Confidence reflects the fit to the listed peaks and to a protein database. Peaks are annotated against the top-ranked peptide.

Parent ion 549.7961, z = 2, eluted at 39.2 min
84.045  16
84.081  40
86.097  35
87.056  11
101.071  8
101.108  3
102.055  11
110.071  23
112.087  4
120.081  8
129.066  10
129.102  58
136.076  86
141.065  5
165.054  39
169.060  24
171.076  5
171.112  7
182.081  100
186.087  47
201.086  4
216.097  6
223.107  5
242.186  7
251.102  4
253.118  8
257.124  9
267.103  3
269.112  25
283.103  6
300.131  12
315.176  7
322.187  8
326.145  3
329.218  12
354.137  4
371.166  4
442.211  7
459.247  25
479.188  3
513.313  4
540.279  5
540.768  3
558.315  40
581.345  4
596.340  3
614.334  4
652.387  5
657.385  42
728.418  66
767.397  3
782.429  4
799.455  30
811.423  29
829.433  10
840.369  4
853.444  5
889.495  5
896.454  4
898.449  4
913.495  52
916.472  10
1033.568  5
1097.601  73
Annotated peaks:
- 322.187: y2 +RF
- 459.247: y3 +H
- 558.315: y4 +V
- 657.385: y5 +V
- 728.418: y6 +A
- 799.455: y7 +A
- 913.495: y8 +N
- 186.087: b2 +GQ
- 300.131: b3 +N
- 371.166: b4 +A
- 442.211: b5 +A
- 782.429: y7-17
- 169.060: b2-17
- 283.103: b3-17
- 354.137: b4-17
- 916.472: b9-17
- 257.124: int(NAA)
- 84.045: immonium Q-17
- 87.056: immonium N
- 101.071: immonium Q
- 110.071: immonium H
- 112.087: immonium R-17
- 120.081: immonium F
Assignment: GQNAAVVHRF (99%)
Modifications: none; Chemical formula: C48H75N17O13; Theoretical neutral mass: 1097.5730 Da; Precursor error: +4.2 ppm; Intensity explained: 41%; Cleavages seen: 7 of 9; Species: Homo sapiens; Precursor neutral mass: 1097.578 Da; Residues the ladder does not order: G1-Q2, R9-F10

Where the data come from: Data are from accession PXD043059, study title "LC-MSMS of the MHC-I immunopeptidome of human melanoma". The sample was taken from Homo sapiens. Experimental condition: extract: MHC class I immunoprecipitated peptides. The peptides were not produced by a protease digestion step. Acquisition instrument: orbitrap.